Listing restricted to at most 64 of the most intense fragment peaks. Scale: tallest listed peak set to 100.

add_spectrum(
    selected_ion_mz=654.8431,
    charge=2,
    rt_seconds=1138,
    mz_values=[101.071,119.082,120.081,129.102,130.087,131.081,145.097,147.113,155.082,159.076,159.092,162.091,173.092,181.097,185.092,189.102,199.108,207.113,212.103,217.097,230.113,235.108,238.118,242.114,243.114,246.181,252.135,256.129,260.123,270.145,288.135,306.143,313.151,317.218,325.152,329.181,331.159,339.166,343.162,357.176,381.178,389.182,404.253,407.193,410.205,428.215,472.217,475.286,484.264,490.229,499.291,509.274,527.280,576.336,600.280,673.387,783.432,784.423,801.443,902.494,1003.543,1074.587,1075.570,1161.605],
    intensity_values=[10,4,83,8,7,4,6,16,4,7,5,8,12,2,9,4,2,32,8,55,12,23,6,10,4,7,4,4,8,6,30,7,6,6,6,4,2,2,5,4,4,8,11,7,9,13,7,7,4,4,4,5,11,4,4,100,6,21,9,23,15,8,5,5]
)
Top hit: FSATTQPTASAVK (prob. 99%)
Molecular formula: C57H93N15O20; Calculated monoisotopic mass: 1307.6721 Da; Precursor error: -0.4 ppm; Bonds covered: 12 of 12; Neutral mass: 1307.672 Da; Order not shown by the fragments: none
Peak labels:
673.387,y7
120.081,immonium F
217.097,b2-H2O
207.113,a2
288.135,b3-H2O
902.494,y9
235.108,b2
784.423,y8-NH3
147.113,y1
1003.543,y10
428.215,TTQP internal
230.113,TQ internal
173.092,AT internal
404.253,y4
527.280,PTASAV internal
242.114,SAT-H2O internal
101.071,immonium Q
801.443,y8
212.103,TQ-H2O internal
260.123,SAT internal
129.102,y1-H2O
1074.587,y11
389.182,b4-H2O
475.286,y5
407.193,b4
306.143,b3
159.076,SA internal
130.087,y1-NH3
246.181,y2
783.432,y8-H2O
145.097,AT-CO internal
313.151,TTQ-H2O internal
317.218,y3
270.145,PTA internal
1161.605,y12
252.135,PTA-H2O internal
576.336,y6
357.176,PTAS internal
490.229,b5-H2O
131.081,SA-CO internal
329.181,ASAV internal
243.114,SAT-H2O internal iso1
155.082,AT-H2O internal
199.108,PT internal
181.097,PT-H2O internal
331.159,TTQ internal

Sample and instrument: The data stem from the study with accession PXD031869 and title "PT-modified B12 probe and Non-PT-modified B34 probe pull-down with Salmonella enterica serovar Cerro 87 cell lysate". The specimen is from Salmonella enterica subsp. enterica serovar Cerro. The sample: strain: Cerro 87; material: cell lysate pull-down; medium: LB; treatment: PT-modified DNA probe B12 pull-down. For digestion, trypsin was used. Instrument: Q Exactive.